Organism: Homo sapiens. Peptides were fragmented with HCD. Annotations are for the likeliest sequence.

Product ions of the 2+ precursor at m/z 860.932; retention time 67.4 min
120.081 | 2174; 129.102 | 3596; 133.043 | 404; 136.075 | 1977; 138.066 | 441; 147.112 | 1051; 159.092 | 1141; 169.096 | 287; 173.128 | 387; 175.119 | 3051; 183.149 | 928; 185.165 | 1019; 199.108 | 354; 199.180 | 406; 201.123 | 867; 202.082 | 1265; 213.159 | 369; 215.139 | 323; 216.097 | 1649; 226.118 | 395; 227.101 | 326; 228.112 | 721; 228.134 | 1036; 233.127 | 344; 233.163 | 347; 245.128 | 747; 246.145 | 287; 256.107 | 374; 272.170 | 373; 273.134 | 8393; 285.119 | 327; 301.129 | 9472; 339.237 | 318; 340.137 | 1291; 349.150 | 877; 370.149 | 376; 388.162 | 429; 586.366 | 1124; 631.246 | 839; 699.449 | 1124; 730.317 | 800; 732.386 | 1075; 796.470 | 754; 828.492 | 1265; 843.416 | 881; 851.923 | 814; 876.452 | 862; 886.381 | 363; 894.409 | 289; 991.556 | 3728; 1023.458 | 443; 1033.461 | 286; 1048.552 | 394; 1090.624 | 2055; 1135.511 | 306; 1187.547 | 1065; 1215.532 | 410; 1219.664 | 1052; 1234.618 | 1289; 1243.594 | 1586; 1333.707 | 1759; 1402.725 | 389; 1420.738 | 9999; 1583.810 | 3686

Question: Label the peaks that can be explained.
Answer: 136.075: Imm-Y, 175.119: y(1), 185.165: internal-VL-CO, 202.082: internal-SN, 213.159: internal-VL, 228.134: internal-QV, 273.134: a(2), 301.129: b(2), 370.149: b(3)-H2O, 388.162: b(3), 586.366: y(5), 631.246: b(5), 699.449: y(6), 730.317: b(6), 828.492: y(7), 851.923: parent-H2O++, 991.556: y(8), 1090.624: y(9), 1135.511: b(9), 1219.664: y(10), 1333.707: y(11), 1402.725: y(12)-H2O, 1420.738: y(12), 1583.810: y(13)

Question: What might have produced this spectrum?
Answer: HYSNEVYELAQVLR (very strong)

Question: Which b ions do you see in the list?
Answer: b2, b3, b5, b6 and b9.

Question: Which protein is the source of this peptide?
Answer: GTPase IMAP family member 1 (GIMAP1, Q8WWP7), residues 219 to 232.